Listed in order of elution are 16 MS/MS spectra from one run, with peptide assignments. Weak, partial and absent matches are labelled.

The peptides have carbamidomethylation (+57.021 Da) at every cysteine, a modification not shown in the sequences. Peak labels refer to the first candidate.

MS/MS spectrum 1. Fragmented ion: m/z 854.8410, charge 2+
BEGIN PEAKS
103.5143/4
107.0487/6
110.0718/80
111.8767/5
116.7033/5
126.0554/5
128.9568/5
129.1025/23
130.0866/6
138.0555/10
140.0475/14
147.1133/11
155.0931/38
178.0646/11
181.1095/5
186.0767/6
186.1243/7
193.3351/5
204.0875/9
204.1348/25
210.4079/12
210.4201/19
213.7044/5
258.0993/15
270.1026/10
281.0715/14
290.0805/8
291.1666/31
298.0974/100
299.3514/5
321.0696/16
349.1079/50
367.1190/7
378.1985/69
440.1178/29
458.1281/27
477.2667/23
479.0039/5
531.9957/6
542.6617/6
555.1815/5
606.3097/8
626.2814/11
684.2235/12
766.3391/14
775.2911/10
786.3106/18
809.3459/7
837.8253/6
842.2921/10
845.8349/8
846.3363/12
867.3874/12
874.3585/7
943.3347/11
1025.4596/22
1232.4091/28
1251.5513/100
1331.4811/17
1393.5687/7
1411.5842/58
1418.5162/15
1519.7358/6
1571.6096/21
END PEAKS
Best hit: no confident match

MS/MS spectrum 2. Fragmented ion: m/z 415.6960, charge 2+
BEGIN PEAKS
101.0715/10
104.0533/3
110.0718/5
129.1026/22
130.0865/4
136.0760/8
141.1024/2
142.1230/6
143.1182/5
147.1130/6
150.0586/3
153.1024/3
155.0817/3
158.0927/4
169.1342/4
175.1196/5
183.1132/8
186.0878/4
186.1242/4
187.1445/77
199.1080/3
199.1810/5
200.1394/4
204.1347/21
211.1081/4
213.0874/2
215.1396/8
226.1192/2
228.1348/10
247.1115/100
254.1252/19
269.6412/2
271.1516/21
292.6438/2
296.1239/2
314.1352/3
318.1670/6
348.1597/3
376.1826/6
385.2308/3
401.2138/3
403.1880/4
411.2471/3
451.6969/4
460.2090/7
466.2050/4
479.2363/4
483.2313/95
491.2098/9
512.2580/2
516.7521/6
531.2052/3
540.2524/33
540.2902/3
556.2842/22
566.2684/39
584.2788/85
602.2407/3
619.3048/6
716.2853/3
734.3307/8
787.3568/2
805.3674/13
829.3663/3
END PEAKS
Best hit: unassigned

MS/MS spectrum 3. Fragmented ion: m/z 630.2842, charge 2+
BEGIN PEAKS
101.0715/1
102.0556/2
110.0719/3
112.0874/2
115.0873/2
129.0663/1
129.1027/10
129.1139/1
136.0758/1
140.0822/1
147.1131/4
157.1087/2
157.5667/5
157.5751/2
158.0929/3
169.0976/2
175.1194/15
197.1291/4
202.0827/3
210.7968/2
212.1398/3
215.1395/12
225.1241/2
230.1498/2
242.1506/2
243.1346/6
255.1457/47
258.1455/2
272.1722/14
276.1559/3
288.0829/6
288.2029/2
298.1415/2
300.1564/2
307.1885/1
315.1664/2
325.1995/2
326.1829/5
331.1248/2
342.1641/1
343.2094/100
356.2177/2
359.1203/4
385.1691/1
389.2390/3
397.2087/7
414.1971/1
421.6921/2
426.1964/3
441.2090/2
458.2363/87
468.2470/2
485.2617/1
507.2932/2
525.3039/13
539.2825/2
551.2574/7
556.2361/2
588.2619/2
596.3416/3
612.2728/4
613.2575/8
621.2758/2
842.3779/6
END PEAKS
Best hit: unknown

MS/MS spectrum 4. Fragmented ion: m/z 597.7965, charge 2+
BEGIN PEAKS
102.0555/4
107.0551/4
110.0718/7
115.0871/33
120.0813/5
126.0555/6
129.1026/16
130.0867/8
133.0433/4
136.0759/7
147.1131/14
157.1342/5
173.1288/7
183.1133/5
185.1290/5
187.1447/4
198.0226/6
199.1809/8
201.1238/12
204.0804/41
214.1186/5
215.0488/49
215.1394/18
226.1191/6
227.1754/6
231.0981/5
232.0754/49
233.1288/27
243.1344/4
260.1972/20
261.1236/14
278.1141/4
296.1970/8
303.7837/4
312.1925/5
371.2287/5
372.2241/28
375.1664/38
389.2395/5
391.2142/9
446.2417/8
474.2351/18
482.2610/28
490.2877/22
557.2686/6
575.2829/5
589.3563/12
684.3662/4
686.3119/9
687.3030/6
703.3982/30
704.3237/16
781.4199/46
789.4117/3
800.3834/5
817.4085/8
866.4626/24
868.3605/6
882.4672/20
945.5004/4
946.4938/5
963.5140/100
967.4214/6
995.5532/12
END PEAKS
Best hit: unassigned

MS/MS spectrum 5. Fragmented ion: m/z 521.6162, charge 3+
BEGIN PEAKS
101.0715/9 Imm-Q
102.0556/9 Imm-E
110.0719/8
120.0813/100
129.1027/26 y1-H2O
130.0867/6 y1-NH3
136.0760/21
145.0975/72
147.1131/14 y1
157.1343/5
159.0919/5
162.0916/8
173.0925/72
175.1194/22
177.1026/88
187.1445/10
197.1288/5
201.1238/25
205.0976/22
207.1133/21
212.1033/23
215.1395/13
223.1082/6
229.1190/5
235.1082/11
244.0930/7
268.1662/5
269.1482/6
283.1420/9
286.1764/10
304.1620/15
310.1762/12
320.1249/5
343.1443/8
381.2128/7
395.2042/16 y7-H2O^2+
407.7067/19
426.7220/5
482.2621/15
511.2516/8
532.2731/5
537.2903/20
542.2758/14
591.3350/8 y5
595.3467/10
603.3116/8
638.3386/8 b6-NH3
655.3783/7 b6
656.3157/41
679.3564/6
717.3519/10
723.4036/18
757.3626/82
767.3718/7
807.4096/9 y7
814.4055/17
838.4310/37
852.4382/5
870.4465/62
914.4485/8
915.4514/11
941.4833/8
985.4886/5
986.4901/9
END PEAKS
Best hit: KQIGDLTSELETTK
Chance of being right: 50%

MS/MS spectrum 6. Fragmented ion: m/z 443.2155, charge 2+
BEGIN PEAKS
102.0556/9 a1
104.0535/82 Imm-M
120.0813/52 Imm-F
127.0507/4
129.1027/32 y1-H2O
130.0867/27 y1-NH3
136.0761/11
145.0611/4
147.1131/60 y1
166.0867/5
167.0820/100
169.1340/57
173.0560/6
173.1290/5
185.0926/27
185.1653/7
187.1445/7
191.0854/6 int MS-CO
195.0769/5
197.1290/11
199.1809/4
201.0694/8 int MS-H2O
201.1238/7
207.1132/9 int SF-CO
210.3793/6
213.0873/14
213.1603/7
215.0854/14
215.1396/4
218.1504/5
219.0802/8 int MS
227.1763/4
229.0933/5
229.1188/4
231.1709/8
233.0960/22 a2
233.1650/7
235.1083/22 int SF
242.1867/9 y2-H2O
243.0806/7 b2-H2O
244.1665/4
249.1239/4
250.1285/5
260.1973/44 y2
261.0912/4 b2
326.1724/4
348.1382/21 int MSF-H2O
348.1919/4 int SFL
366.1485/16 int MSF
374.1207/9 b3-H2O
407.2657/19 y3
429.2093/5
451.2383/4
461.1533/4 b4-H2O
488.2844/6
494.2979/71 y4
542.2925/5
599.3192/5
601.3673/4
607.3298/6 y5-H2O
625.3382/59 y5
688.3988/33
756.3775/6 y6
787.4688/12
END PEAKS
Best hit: EMMSFLK
Chance of being right: 98%
Source protein: Uncharacterized protein LOC116299310 (LOC116299310, A0A6P8I742)
Location: 28-34

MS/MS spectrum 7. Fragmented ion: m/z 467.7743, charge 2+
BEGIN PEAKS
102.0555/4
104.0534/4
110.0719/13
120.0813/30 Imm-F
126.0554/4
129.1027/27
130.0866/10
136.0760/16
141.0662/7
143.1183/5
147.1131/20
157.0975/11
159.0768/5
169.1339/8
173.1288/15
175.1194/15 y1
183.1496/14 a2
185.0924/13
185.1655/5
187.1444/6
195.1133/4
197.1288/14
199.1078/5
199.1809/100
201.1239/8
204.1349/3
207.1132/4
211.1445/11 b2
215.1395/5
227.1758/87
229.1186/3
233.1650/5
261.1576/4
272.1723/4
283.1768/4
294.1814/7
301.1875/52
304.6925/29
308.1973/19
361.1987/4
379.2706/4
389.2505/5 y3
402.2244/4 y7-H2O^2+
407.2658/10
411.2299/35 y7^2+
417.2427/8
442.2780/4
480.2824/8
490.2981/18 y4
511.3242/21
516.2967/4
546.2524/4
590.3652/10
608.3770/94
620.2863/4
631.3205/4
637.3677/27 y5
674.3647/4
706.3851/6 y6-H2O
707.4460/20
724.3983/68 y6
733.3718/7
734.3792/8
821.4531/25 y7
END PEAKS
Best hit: LPSFTLTR
Chance of being right: 95%
Source protein: Large proline-rich protein BAG6 (LOC116291962, A0A6P8HQV2)
Location: 847-854

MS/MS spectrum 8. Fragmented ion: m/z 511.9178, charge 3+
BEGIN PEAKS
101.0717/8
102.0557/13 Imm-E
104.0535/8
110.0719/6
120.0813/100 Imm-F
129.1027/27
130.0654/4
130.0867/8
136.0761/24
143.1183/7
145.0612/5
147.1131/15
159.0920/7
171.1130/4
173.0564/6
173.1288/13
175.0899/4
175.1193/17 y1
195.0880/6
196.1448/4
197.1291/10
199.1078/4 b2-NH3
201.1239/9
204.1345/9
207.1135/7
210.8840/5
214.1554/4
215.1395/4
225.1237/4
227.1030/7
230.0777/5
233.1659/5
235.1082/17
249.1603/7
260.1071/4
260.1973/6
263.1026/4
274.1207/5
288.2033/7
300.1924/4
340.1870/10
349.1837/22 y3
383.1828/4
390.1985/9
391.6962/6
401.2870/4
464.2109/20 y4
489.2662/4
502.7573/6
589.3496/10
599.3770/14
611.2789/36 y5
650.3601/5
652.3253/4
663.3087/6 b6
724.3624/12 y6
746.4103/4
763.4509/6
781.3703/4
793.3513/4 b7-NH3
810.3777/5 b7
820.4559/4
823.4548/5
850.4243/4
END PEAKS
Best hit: SKEFNGFLFDSSR
Chance of being right: 95%

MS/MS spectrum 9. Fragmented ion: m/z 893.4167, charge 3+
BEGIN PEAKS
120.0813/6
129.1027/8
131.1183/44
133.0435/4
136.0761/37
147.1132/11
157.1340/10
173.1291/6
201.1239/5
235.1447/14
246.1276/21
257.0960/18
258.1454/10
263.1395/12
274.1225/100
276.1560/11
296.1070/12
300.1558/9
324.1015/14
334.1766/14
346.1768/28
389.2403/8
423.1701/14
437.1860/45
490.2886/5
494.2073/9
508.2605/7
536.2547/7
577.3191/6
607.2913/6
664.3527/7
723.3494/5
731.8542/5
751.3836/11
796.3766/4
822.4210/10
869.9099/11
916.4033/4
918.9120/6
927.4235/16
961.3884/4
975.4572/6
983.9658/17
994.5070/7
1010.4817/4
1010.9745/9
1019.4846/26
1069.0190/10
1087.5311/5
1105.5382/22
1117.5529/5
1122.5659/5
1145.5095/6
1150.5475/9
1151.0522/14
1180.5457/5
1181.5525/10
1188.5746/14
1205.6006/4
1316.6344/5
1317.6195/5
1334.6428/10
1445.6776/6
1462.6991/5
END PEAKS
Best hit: unidentified

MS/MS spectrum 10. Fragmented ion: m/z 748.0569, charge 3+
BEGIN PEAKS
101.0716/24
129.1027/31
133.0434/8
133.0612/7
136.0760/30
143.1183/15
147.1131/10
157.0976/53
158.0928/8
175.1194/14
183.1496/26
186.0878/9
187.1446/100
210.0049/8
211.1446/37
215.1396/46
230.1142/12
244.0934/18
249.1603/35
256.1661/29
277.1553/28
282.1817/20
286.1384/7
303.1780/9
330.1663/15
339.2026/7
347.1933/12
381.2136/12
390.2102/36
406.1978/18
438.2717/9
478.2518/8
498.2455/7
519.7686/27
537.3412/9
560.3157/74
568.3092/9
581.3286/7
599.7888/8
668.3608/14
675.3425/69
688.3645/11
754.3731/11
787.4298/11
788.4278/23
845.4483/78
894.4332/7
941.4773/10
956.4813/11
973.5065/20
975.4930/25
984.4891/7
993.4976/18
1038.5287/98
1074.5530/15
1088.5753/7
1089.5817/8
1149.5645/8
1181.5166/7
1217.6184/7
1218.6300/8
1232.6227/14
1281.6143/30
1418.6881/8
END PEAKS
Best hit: no peptide assigned
Part of the spectrum fits: YLELGMVADQQVK (2+, m/z 747.39): y1 147.1131, b2 277.1553, b3 406.1978, y6 688.3645, y7 787.4298, y9 975.4930, y10 1088.5753, y11 1217.6184

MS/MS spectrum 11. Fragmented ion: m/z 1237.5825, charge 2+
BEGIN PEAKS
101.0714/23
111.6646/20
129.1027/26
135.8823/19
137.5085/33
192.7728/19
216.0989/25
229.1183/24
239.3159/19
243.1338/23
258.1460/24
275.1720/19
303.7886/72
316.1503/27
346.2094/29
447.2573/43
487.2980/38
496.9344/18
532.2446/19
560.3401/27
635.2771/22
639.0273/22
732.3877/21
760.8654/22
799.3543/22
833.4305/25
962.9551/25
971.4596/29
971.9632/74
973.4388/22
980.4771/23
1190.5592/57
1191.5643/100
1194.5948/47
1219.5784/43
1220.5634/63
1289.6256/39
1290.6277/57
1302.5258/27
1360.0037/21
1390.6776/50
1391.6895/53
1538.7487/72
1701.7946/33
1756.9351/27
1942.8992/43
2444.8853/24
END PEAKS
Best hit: unknown

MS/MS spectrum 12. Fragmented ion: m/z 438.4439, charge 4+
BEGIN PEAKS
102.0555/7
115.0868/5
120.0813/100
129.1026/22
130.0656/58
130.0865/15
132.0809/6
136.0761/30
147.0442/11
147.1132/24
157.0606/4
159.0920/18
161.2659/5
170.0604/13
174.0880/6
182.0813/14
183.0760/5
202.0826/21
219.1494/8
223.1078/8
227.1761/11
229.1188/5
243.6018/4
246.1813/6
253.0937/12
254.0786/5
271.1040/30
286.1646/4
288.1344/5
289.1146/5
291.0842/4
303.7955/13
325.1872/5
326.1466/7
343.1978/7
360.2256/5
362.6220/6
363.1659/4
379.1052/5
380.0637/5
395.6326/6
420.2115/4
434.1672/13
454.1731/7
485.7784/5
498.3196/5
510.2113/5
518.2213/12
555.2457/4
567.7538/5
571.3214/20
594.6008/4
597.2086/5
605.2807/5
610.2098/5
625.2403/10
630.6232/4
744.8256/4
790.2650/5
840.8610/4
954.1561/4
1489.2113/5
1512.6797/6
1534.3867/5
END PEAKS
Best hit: unknown

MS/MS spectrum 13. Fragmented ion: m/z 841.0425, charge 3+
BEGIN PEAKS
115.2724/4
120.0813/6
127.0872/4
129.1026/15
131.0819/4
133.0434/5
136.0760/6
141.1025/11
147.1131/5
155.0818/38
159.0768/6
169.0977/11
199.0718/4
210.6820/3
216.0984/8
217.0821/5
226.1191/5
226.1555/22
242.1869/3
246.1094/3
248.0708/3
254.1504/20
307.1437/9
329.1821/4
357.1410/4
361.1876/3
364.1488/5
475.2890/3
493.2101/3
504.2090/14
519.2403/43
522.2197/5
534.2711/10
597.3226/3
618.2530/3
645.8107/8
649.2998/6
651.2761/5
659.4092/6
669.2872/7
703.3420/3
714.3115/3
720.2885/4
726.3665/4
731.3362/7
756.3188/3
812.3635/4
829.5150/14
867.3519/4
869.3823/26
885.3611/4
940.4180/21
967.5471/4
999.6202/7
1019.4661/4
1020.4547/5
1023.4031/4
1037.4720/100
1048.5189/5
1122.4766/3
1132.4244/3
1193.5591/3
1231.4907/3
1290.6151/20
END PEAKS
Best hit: unassigned

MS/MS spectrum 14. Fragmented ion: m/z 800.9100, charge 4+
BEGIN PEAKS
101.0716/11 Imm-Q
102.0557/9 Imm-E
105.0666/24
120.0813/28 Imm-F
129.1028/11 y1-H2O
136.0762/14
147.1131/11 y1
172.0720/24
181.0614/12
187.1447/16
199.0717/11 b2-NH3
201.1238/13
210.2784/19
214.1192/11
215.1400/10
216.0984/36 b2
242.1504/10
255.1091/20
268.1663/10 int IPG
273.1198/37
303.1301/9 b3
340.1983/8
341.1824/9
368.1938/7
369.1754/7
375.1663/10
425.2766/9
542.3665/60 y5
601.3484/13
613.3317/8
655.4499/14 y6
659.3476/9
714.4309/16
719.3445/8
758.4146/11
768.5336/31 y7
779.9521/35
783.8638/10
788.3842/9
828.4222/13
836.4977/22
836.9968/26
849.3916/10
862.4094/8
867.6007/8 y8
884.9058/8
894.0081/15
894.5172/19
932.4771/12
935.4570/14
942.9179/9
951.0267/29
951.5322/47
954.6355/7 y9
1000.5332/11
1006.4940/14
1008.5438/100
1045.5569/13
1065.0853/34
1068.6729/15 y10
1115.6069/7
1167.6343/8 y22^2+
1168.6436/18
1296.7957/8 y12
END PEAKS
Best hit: SQSSNDTFPTAMHVACAVEVNSVLIPGLKK
Chance of being right: 90%
Source protein: fumarate hydratase (LOC116294387, A0A6P8HN98)
Location: 172-201

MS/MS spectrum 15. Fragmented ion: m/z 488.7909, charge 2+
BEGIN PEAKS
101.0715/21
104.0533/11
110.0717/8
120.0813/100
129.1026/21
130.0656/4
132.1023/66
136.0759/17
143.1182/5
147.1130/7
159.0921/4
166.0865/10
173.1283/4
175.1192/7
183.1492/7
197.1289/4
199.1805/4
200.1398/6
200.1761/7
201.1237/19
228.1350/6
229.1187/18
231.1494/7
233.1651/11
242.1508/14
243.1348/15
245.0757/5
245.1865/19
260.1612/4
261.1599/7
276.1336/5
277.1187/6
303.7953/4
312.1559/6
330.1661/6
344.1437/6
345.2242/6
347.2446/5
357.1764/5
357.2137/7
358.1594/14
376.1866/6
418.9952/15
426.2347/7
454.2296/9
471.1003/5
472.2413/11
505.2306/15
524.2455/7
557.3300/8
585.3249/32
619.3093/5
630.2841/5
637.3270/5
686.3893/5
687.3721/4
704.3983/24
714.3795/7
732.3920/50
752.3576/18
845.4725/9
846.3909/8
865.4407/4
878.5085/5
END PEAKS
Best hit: no confident match

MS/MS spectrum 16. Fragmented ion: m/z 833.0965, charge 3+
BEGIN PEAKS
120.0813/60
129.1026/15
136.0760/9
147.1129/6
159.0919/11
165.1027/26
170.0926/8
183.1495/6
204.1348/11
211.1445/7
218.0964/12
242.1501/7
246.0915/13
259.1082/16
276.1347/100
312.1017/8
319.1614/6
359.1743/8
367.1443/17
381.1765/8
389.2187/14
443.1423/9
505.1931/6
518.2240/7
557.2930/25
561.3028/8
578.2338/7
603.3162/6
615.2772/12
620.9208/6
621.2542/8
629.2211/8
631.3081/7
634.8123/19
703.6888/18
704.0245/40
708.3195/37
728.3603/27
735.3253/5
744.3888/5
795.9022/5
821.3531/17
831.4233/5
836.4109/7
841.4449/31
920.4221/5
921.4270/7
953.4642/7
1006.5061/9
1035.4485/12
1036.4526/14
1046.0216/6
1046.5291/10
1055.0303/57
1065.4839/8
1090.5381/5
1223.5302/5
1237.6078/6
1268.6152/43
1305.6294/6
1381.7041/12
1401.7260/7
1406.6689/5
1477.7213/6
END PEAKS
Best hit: unidentified

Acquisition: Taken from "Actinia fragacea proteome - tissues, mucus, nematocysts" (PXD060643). The origin of the sample is Actinia fragacea. SDT lysis with sonication (tissues homogenised), FASP with trypsin digestion, C18 desalting; nano-LC-MS/MS on PepMap C18 column, Q Exactive HF, positive mode, data-dependent top-15 acquisition. Recorded for this sample: extract: SDT buffer protein extract, trypsin digest. Enzyme: trypsin. Spectra from Q Exactive HF, fragmentation method HCD.